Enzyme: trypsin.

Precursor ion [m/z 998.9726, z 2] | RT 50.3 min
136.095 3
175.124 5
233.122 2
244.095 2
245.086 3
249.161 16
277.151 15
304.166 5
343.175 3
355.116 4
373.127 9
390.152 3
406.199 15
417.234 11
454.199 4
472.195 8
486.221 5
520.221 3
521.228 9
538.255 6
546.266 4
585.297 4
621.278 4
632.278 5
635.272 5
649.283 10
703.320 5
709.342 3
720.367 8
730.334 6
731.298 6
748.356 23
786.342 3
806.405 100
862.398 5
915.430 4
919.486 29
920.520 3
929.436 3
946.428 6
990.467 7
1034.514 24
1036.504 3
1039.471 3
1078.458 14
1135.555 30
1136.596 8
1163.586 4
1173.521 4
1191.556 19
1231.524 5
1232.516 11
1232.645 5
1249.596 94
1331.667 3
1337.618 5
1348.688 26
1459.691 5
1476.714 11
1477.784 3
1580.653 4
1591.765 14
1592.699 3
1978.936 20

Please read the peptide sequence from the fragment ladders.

Precursor m/z = 998.9726, charge = 2+, neutral mass = 1995.931 Da.

y-ion ladder, read starting at the C-terminus, from H2O plus a proton (19.018):
y1 175.124: +156.106 = R
y2 304.166: +129.042 = E
y3 417.234: +113.068 = L/I
y5 709.342: +292.108 = perhaps E + Y (order unknown)
y6 806.405: +97.063 = P
y7 919.486: +113.081 = L/I
y8 1034.514: +115.028 = D
y9 1135.555: +101.041 = T
y10 1249.596: +114.041 = N
y12 1476.714: +227.118 = perhaps L/I + N, or Q + V (order unknown)
Last y -> MH+ (whole peptide): 520.22 = a stretch of undetermined residues

The b series is read from the N-terminus and starts from a proton (1.007):
b2 277.151: +276.144 = perhaps L/I + Y (order unknown)
b3 406.199: +129.048 = E
b4 521.228: +115.029 = D
b5 649.283: +128.055 = Q
b6 748.356: +99.073 = V
b7 862.398: +114.042 = N
b9 1078.458: +216.060 = perhaps D + T, or E + S (order unknown)
b10 1191.556: +113.098 = L/I

From these steps alone: <gap 276.144>EDQVNTDLP<gap 292.108>LER. Mass does not tell L from I, so L stands for either.

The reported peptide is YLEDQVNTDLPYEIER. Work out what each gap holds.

- YL: calculated 276.147, observed 276.144
- YE: calculated 292.106, observed 292.108
Peptide mass: 1995.943 Da (calculated).

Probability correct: 99%
Annotation: 806.405 is y6+, 1249.596 is y10+, 1135.555 is y9+, 919.486 is y7+, 1348.688 is y11+, 1034.514 is y8+, 748.356 is b6+, 1191.556 is b10+, 249.161 is a2+, 277.151 is b2+, 406.199 is b3+, 1591.765 is y13+, 1078.458 is b9+, 417.234 is y3+, 1476.714 is y12+, 649.283 is b5+, 521.228 is b4+, 720.367 is a6+, 990.467 is p-NH3++, 946.428 is b8-NH3+, 730.334 is b6-H2O+, 731.298 is b6-NH3+, 862.398 is b7+, 1459.691 is y12-NH3+, 175.124 is y1+, 304.166 is y2+, 632.278 is b5-NH3+, 486.221 is LEDQ internal, 1173.521 is b10-H2O+, 1580.653 is b13+, 709.342 is y5+, 1331.667 is y11-NH3+, 244.095 is DQ internal